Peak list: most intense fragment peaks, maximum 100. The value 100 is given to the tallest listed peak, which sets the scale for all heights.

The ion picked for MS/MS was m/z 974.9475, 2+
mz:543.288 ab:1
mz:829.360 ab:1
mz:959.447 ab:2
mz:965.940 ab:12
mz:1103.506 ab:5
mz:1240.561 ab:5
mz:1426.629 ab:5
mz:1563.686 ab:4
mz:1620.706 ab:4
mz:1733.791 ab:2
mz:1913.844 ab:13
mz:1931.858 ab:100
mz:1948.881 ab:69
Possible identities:
#1 QSLGHGQ(deam)HGSGSGQSPSPSR (very likely)
PTMs: deamidation on Q7
Formula: C77H121N29O31
Mass error: +1.1 ppm
Matched intensity: 50%
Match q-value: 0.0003
Protein: Hornerin (HRNR, Q86YZ3)
Protein's organism: Homo sapiens
Observed mass: 1947.880 Da
Residues whose order the peaks leave open: Q1-S2, G6-Q7, G9-S10, G11-S15, P16-R20
Peaks accounted for: 543.288 y5 | 829.360 b8-NH3 | 959.447 y10 | 965.940 precursor-H2O++ | 1103.506 y12 | 1240.561 y13 | 1426.629 y15 | 1563.686 y16 | 1620.706 y17 | 1733.791 y18 | 1948.881 precursor

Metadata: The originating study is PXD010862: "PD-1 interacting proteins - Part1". The origin of the sample is Mus musculus. The sample: material: CD4+ effector T cells; extract: Strep-Tactin affinity purification of PD-1 complexes. The digest was prepared with trypsin. Note that the instrument was Orbitrap Fusion Lumos. The software merged each recognised isotope cluster into one peak at charge 1.